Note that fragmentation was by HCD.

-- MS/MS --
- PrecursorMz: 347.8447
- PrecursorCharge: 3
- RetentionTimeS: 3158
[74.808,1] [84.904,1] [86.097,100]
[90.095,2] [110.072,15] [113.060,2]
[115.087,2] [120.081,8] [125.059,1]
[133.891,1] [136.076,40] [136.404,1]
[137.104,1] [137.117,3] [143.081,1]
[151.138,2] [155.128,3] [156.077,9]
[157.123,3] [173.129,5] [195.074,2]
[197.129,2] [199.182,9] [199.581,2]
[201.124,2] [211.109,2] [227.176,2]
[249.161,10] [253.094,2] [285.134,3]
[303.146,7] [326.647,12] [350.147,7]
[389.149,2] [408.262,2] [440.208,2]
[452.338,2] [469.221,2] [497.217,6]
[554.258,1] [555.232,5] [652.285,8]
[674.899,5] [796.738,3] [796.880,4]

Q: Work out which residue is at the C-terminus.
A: H, histidine.

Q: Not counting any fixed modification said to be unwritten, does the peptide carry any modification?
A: No modifications to list.

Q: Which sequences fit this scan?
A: LLYPDHFH
Confidence: 0.99

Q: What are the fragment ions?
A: immonium L/I at 86.097 | immonium Y at 136.076 | immonium H at 110.072 | y5^2+ at 326.647 | y1 at 156.077 | a2 at 199.182 | immonium F at 120.081 | y5 at 652.285 | y2 at 303.146 | internal PDH at 350.147 | internal PDHF at 497.217 | y4 at 555.232 | y2-H2O at 285.134 | y3 at 440.208 | b2 at 227.176 | internal DH at 253.094

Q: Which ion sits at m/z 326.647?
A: m/z: 326.647 | Ion: y5^2+ | Description: the last 5 residues (PDHFH), charge 2+

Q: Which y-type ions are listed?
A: y1, y2, y3, y4 and y5.

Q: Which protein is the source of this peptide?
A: Serine/threonine-protein phosphatase 5 (PPP5C, P53041), residues 291 to 298.